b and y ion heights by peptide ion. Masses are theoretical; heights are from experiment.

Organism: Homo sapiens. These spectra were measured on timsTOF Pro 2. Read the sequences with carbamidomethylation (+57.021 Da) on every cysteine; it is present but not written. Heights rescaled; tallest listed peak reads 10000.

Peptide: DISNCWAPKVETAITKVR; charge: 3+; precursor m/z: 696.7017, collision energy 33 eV
<pre>
930.493; 10000 "y16++"
503.330; 7651 "y4"
586.282; 7217 "b10++"
656.901; 5913 "y12++"
829.956; 5737 "y14++"
886.977; 5566 "y15++"
987.035; 5391 "y17++"
402.282; 4871 "y3"
1016.610; 4695 "y9"
621.382; 3999 "y11++"
590.224; 3479 "b5"
616.414; 3391 "y5"
687.451; 3218 "y6"
229.118; 3130 "b2"
1144.705; 3044 "y10"
749.941; 2695 "y13++"
917.541; 2695 "y8"
1300.599; 2000 "b11"
1171.556; 1913 "b10"
1658.905; 1913 "y14"
430.193; 1044 "b4"
316.150; 870 "b3"
344.229; 870 "y6++"
788.499; 870 "y7"
847.340; 870 "b7"
1241.758; 870 "y11"
1472.684; 870 "b13"
</pre>

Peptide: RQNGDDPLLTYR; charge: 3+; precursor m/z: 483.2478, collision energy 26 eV
<pre>
686.285; 10000 "b6"
552.314; 7979 "y4"
439.230; 6968 "y3"
571.258; 5586 "b5"
381.729; 4734 "y6++"
338.182; 3245 "y2"
228.619; 2979 "b4++"
665.398; 2979 "y5"
896.422; 2607 "b8"
399.210; 2234 "b3"
762.451; 1915 "y6"
439.243; 1649 "y7++"
392.173; 1437 "b7++"
456.231; 1223 "b4"
783.338; 1170 "b7"
285.167; 585 "b2"
</pre>

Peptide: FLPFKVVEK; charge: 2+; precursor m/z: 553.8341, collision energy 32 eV
<pre>
602.387; 10000 "y5"
749.456; 9800 "y6"
846.508; 7500 "y7"
375.224; 7402 "y3"
261.160; 5098 "b2"
276.155; 3401 "y2"
474.292; 2700 "y4"
358.213; 1100 "b3"
</pre>